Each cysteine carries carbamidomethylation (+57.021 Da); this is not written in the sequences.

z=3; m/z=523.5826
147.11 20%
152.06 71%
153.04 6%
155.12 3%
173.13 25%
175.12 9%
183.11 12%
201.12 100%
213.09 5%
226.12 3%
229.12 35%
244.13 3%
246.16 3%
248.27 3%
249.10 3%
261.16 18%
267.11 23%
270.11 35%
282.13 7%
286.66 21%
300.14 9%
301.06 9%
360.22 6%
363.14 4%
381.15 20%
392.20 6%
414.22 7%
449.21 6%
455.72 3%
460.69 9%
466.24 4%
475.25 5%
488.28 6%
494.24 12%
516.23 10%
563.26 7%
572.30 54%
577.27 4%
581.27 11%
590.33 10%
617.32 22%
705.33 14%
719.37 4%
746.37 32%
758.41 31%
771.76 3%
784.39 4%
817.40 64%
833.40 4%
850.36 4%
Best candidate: EHNISPGDFPDVNK
Conf.: 99%
Chemical formula: C68H101N19O24
Monoisotopic mass: 1567.7267 Da
Backbone bonds with an ion: 10 of 13
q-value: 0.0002
Residues whose order the peaks leave open: E1-H2, P6-D8
Ions assigned: y(1) (147.11) | y(2)-17 (244.13) | b(2)-18 (249.10) | y(2) (261.16) | b(2) (267.11) | internal-PGD (270.11) | b(5)-18^2 (282.13) | y(5)^2 (286.66) | y(3) (360.22) | b(3)-18 (363.14) | b(3) (381.15) | a(4) (466.24) | y(4) (475.25) | b(4) (494.24) | b(5)-18 (563.26) | y(5) (572.30) | b(5) (581.27) | y(6) (719.37) | b(8) (850.36)

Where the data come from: The specimen is from Caenorhabditis elegans. Experimental condition: material: whole worm lysate, RNA bait pulldown; time: gravid adult; medium: NGM plates with E. coli HB101. Protease: trypsin. Tandem mass spectra were obtained on Q Exactive. Note that fragments of known charge are reported as if singly charged.